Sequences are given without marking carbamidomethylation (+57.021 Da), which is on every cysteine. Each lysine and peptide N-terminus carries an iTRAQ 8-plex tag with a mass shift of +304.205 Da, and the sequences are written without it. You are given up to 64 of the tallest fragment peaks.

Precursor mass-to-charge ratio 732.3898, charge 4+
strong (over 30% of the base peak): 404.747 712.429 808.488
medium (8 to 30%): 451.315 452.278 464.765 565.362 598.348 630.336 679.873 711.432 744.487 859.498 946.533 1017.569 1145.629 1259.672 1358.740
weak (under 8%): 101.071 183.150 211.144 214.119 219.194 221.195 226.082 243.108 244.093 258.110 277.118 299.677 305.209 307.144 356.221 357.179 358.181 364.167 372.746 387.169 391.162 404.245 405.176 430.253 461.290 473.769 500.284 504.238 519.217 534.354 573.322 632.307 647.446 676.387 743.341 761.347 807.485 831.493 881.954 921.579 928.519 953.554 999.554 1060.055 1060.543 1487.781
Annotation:
- y4, 808.488
- y4++, 404.747
- b3, 712.429
- b2, 565.362
- y4-CH4SO, 744.487
- b4, 859.498
- y1, 451.315
- y2, 598.348
- b1, 452.278
- b7, 1145.629
- b6, 1017.569
- b5, 946.533
- b8, 1259.672
- y3, 711.432
- b9, 1358.740
- b10, 1487.781
- b5-H2O, 928.519
- int IP-CO, 183.150
- y3++, 356.221
- int FEN, 391.162
- int IP, 211.144
- int EN, 244.093
- cleaved tag, 305.209
- int FE, 277.118
- y2-CH4SO, 534.354
- int PLM[+15.9949], 358.181
- y5++, 461.290
- y4-CH4SO++, 372.746
- imm. Q, 101.071
- int QFEN, 519.217
- int EQF, 405.176
- b6-H2O, 999.554
- y5, 921.579
- y2++, 299.677
- int EN-H2O, 226.082
- int NV, 214.119
- int QN, 243.108
Top candidate: FIFFSAQNVEQFENIPLM[+15.9949]K (0.99)
PTMs: oxidation on M18
Chemical formula: C123[13C]14H208N30[15N]2O36S
Explained intensity: 77%
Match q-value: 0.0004
Protein match: NmrA-like domain-containing protein (ycf39, A0A6B9XSA1)
Position in protein: 105-123
Species: Phaeodactylum tricornutum
Neutral mass: 2925.530 Da

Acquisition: Source species: Phaeodactylum tricornutum. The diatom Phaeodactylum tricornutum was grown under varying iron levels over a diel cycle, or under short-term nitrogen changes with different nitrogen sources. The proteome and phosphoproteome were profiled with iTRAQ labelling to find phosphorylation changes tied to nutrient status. Digestion: trypsin. MS/MS acquired on LTQ Orbitrap Velos.